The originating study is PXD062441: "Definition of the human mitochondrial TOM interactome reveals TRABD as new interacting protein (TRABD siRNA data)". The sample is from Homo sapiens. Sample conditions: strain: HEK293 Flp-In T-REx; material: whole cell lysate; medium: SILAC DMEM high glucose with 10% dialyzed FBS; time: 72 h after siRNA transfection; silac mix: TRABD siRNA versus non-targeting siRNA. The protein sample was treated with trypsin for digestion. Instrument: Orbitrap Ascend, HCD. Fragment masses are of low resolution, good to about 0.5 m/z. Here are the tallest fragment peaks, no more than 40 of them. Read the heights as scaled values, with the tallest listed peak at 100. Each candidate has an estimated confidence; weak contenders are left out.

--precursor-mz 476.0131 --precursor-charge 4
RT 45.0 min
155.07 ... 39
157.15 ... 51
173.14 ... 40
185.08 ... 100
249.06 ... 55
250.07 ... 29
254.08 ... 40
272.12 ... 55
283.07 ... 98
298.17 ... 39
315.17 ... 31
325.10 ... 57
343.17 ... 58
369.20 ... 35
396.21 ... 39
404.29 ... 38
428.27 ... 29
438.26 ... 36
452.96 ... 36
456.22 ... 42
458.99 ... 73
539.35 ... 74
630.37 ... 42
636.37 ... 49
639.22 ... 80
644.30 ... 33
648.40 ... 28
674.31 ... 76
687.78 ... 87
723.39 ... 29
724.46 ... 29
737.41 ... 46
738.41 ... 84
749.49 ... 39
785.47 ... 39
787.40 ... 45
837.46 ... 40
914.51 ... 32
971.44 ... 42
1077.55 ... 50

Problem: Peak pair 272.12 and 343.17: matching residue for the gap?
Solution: The gap amounts to 71.05; the matching residue is alanine (A) at residue mass 71.04.

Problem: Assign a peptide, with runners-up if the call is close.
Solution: LASALAPSIYEHEDIK[+8.0142]K[+8.0142] (0.99)

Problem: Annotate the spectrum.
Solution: 155.07 [y1] | 157.15 [a2] | 185.08 [b2] | 254.08 [b3-H2O] | 272.12 [b3] | 343.17 [b4] | 404.29 [y3] | 428.27 [a5] | 438.26 [b5-H2O] | 456.22 [b5] | 458.99 [y11^3] | 539.35 [y8^2] | 639.22 [y10^2] | 648.40 [y5] | 687.78 [y11^2] | 723.39 [y12^2] | 749.49 [b14^2] | 785.47 [y6] | 914.51 [y7] | 1077.55 [y8]

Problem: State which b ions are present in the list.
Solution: b2, b3, b4, b5 and b14.

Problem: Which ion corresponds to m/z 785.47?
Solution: It is y6 at m/z 785.47: the last 6 residues (HEDIKK), charge 1+.

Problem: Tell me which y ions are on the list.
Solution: y1, y3, y5, y6, y7, y8, y10, y11 and y12.